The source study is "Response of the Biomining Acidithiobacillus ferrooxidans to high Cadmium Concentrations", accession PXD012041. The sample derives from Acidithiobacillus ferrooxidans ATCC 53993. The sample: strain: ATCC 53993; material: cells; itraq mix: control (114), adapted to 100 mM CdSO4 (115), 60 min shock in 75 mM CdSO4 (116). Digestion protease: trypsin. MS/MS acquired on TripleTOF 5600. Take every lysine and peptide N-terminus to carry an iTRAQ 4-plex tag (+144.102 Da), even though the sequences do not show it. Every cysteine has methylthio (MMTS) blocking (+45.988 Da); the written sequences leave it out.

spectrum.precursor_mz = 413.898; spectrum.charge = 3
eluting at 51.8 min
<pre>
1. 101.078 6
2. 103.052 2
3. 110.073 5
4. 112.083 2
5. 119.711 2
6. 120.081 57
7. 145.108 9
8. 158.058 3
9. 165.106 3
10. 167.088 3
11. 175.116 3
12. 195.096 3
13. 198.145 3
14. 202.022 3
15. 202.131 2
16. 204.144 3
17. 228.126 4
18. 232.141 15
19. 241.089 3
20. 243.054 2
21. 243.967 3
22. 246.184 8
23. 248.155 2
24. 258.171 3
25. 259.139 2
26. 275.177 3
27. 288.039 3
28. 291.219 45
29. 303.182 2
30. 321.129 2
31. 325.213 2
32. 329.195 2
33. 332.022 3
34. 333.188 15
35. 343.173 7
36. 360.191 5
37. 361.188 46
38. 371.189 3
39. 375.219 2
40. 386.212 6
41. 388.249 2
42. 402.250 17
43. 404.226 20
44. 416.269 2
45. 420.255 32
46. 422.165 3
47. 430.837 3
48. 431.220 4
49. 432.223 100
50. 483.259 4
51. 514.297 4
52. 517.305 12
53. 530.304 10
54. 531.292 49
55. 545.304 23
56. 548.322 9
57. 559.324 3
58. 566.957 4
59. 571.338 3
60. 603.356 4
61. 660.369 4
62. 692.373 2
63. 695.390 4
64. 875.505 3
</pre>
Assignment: SEAIFQEK [99%]
Modified residues: only the fixed ones | Theoretical neutral mass: 1238.6750 Da | Explained intensity: 75% | Source protein: ABC transporter substrate-binding protein (DN052_12975, A0A2W1KD37) | Taxon: Acidithiobacillus ferrooxidans | Measured neutral mass: 1238.672 Da | Order not fixed by the main ion series: none
Fragment assignments: b3 (432.223), immonium F (120.081), y3-NH3 (531.292), b2 (361.188), y1 (291.219), y2 (420.255), b4 (545.304), a3 (404.226), y2-H2O (402.250), a2 (333.188), b1 (232.141), y3-H2O (530.304), cleaved tag (145.108), y3 (548.322), b2-H2O (343.173), y4 (695.390), a1 (204.144), b5 (692.373)